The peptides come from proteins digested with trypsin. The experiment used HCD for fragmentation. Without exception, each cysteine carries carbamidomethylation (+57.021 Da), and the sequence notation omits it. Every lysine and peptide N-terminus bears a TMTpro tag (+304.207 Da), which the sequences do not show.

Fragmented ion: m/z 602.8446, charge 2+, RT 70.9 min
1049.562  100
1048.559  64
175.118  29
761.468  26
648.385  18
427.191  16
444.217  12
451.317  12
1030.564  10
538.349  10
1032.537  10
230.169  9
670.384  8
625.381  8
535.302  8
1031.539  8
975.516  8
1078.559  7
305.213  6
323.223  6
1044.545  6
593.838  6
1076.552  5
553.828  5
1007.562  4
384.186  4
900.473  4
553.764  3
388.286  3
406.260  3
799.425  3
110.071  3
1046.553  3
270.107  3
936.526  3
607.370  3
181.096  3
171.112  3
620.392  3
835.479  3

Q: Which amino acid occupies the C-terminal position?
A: R = arginine.

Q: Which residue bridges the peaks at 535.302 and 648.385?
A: The observed gap, 113.083, agrees with the residue mass of leucine or isoleucine (L/I), 113.084.

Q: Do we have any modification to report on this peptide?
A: Modifications to report: none.

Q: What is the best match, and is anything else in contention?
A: TELLPGDR
Est. probability: 95%

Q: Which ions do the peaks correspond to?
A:
- 175.118: y1
- 444.217: y4
- 670.384: y6
- 799.425: y7
- 406.260: b1
- 535.302: b2
- 648.385: b3
- 761.468: b4
- 1030.564: b7
- 427.191: y4-NH3
- 620.392: a3
- 593.838: precursor-H2O(2+)
- 270.107: int(PGD)
- 305.213: intact tag

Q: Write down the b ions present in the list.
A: b1, b2, b3, b4 and b7.

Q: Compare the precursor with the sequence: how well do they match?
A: Theory gives m/z 602.8465; the error is then -3.1 ppm.